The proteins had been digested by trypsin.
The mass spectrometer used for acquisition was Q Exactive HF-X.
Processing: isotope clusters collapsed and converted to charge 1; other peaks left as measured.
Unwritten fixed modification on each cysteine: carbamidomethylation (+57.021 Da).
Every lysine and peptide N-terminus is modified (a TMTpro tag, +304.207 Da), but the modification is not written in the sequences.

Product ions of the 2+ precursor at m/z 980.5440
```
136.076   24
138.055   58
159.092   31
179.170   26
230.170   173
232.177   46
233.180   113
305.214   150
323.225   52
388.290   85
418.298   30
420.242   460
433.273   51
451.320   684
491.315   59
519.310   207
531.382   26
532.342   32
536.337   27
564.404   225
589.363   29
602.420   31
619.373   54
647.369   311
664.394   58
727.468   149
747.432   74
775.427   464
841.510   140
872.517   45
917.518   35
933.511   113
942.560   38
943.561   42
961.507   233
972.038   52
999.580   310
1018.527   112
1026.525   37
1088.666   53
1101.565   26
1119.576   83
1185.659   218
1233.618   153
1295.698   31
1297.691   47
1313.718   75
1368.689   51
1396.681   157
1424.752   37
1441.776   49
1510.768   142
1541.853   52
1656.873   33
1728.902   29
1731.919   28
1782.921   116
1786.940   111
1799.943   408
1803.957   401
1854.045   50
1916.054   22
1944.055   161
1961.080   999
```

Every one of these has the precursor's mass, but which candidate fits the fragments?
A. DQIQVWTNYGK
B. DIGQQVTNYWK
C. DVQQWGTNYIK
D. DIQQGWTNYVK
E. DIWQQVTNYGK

C, DVQQWGTNYIK. A count of matched b and y ions gives 2 for A, 2 for B, 18 for C, 2 for D and 2 for E.

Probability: 99%
Peaks accounted for:
136.076 → imm Y
159.092 → imm W
305.214 → whole tag
420.242 → b1
451.320 → y1
491.315 → a2
519.310 → b2
564.404 → y2
619.373 → a3
647.369 → b3
727.468 → y3
747.432 → a4
775.427 → b4
841.510 → y4
933.511 → a5
942.560 → y5
943.561 → y5 13C
961.507 → b5
972.038 → precursor-NH3++
999.580 → y6
1018.527 → b6
1101.565 → b7-H2O
1119.576 → b7
1185.659 → y7
1233.618 → b8
1295.698 → y8-H2O
1313.718 → y8
1368.689 → a9
1396.681 → b9
1424.752 → y9-NH3
1441.776 → y9